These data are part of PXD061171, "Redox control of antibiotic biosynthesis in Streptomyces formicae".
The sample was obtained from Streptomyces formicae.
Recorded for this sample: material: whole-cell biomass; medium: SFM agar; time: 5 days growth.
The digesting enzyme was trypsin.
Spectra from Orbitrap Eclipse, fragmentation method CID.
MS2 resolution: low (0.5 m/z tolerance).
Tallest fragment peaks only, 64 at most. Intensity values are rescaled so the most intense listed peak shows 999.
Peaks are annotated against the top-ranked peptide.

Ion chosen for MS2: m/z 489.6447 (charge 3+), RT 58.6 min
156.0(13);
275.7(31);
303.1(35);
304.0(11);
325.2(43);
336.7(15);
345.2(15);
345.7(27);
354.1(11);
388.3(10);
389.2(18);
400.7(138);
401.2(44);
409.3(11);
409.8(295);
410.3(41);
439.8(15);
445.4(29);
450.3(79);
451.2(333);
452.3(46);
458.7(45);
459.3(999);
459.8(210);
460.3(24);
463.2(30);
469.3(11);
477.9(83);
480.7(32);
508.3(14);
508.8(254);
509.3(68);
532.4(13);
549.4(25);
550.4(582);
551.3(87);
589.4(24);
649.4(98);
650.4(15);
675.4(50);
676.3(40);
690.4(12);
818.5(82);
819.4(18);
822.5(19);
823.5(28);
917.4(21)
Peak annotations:
y1 +K[+304.2071] 451.2
y2 +V 550.4
y2++ 275.7
y3 +V 649.4
y3++ 325.2
b3 +[+304.2071]-GIN 589.4
b4 +T 690.4
b4++ 345.7
b5 +Q 818.5
b5++ 409.8
b6 +V 917.4
b6++ 459.3
b7++ +V 508.8
b5-H2O++ 400.7
b6-H2O++ 450.3
y1 isotope 452.3
y2 isotope 551.3
y3 isotope 650.4
b5 isotope 819.4
Interpretation: [+304.2071]-GINTQVVK[+304.2071]
How sure: very likely, 95%
Modifications: a TMTpro tag on the N-terminus and a TMTpro tag on K8
Elemental formula: C53[13C]14H117N13[15N]4O18
Calculated mass: 1465.9114 Da
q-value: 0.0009
From protein: Large ribosomal subunit protein uL30 (rpmD, A0A291QDP3)
Location: 30-37
Precursor neutral mass: 1465.912 Da
Order taken from the database: G1-N3